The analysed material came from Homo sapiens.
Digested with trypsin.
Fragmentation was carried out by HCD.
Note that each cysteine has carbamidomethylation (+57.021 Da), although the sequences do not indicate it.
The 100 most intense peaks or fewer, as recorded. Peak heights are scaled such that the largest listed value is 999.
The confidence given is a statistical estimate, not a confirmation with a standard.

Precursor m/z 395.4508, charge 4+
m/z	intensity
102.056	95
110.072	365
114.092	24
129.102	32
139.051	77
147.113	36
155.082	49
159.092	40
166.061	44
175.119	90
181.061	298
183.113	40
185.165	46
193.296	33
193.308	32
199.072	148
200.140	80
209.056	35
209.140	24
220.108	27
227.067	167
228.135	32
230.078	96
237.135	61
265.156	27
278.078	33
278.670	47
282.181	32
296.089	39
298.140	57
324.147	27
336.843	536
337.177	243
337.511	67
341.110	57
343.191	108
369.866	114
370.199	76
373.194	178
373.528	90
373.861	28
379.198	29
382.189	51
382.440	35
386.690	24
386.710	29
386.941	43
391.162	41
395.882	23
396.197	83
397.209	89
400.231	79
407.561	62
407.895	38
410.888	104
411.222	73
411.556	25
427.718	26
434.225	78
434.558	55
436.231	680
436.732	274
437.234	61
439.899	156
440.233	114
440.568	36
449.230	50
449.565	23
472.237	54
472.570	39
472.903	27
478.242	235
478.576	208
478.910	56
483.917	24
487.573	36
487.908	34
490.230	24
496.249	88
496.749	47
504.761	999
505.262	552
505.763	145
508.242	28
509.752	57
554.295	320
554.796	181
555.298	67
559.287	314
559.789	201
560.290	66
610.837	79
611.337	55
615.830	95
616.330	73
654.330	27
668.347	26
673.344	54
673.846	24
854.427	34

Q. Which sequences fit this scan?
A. EDNLVHWERPQR [near certain]

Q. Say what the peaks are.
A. 102.056 (a1+) | 110.072 (H immonium) | 159.092 (W immonium) | 175.119 (y1+) | 200.140 (int NL-CO) | 209.140 (int VH-CO) | 227.067 (b2-H2O+) | 228.135 (int NL) | 230.078 (int DN) | 237.135 (int VH) | 278.670 (y4++) | 324.147 (int HW) | 336.843 (y7+++) | 337.177 (y7+++ M+1) | 337.511 (y7+++ M+2) | 341.110 (b3-H2O+) | 343.191 (y5++) | 369.866 (y8+++) | 370.199 (y8+++ M+1) | 400.231 (y3+) | 407.561 (y9+++) | 407.895 (y9+++ M+1) | 427.718 (y6-NH3++) | 436.231 (y6++) | 436.732 (y6++ M+1) | 437.234 (y6++ M+2) | 483.917 (y11+++) | 496.249 (y7-NH3++) | 496.749 (y7-NH3++ M+1) | 504.761 (y7++) | 505.262 (y7++ M+1) | 505.763 (y7++ M+2) | 554.295 (y8++) | 554.796 (y8++ M+1) | 555.298 (y8++ M+2) | 610.837 (y9++) | 611.337 (y9++ M+1) | 668.347 (y5-NH3+) | 854.427 (y6-NH3+)

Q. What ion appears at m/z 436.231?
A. The peak at m/z 436.231 belongs to y6++, i.e. the last 6 residues (WERPQR), charge 2+.